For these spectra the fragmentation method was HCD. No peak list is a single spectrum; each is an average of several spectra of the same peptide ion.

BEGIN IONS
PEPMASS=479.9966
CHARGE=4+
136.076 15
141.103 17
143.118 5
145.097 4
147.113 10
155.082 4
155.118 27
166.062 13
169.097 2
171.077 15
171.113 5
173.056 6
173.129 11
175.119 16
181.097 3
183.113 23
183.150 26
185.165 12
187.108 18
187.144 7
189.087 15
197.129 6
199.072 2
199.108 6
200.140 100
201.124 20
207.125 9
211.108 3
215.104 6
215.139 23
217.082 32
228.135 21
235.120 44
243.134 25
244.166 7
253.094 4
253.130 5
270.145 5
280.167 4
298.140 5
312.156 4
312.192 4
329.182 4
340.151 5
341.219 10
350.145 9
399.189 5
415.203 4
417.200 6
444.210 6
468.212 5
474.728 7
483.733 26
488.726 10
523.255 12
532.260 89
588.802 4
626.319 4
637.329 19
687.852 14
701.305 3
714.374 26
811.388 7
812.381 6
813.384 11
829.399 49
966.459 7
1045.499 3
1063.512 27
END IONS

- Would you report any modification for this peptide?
  Yes, the peptide bears deamidation on N11 and carbamidomethylation on C13.

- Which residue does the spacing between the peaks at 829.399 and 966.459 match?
  Here the gap is 137.060, a match for histidine (H) with its residue mass of 137.059.

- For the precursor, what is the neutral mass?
  It is 1915.957 Da, since (m/z − 1.00728) × 4 gives that value.

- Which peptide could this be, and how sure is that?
  NITDVTPIPHN[Deamidated]GC[Carbamidomethyl]RPPK (prob. 0.99)

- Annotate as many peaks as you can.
  147.11: y(1) | 171.11: y(3)^2 | 173.06: internal N[Deamidated]G | 173.13: internal VT-CO | 181.10: internal TP-H2O | 183.11: internal VT-H2O | 187.11: internal DV-CO | 187.14: internal IT-CO | 189.09: internal TD-CO | 197.13: internal IT-H2O | 199.07: internal TD-H2O | 199.11: internal TP | 200.14: a(2) | 201.12: internal VT | 207.13: internal PH-CO | 211.11: b(2)-NH3 | 215.10: internal DV | 215.14: internal IT | 217.08: internal TD | 228.14: b(2) | 235.12: internal PH | 244.17: y(2) | 253.09: internal HN[Deamidated] | 312.16: b(3)-NH3 | 312.19: internal TPI | 329.18: b(3) | 341.22: y(3) | 350.15: internal PHN[Deamidated] | 415.20: y(7)^2 | 417.20: internal TDVT | 444.21: b(4) | 483.73: y(8)^2 | 532.26: y(9)^2 | 588.80: y(10)^2 | 626.32: b(6)-H2O | 637.33: y(11)^2 | 687.85: y(12)^2 | 714.37: y(6) | 812.38: y(7)-NH3 | 829.40: y(7) | 966.46: y(8) | 1063.51: y(9)

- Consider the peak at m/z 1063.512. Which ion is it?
  The ion y(9) accounts for m/z 1063.512: the last 9 residues (PHNGCRPPK), charge 1+.